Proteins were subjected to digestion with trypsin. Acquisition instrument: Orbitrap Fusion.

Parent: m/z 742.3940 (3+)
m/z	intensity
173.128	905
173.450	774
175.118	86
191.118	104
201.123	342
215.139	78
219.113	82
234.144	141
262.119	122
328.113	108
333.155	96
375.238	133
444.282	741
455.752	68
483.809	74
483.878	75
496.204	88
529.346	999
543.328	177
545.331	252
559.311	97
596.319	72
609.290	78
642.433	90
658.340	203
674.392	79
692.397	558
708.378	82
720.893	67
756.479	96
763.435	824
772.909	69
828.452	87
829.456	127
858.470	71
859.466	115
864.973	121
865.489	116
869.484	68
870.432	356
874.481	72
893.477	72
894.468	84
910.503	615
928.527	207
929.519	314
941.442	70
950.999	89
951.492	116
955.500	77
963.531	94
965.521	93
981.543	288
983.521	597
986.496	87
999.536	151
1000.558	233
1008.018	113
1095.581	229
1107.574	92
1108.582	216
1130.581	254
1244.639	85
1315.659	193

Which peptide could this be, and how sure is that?
KVFPAPDDIFNAFAFTPLSK [99%]

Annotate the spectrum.
LS-CO internal 173.128; AF-CO internal 191.118; LS internal 201.123; AF internal 219.113; y(2) 234.144; FN internal 262.119; PDD internal 328.113; FNA internal 333.155; b(3) 375.238; y(4) 444.282; y(8)^2+ 455.752; PAPDD internal 496.204; b(5) 543.328; y(5) 545.331; PAPDDI internal 609.290; b(12)^2+ 658.340; y(6)-H2O 674.392; y(6) 692.397; y(7) 763.435; b(8) 870.432; y(8)-NH3 893.477; y(8) 910.503; y(9)-H2O 963.531; b(9)-H2O 965.521; y(9) 981.543; b(9) 983.521; y(10) 1095.581; b(10) 1130.581; b(11) 1244.639; b(12) 1315.659

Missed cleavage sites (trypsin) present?
The enzyme failed to cut after K1, giving a count of 1.

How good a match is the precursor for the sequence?
That is an error of +1.5 ppm, since the calculated m/z is 742.3929.

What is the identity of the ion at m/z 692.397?
For m/z 692.397, the assignment is y(6): the last 6 residues (FTPLSK), charge 1+.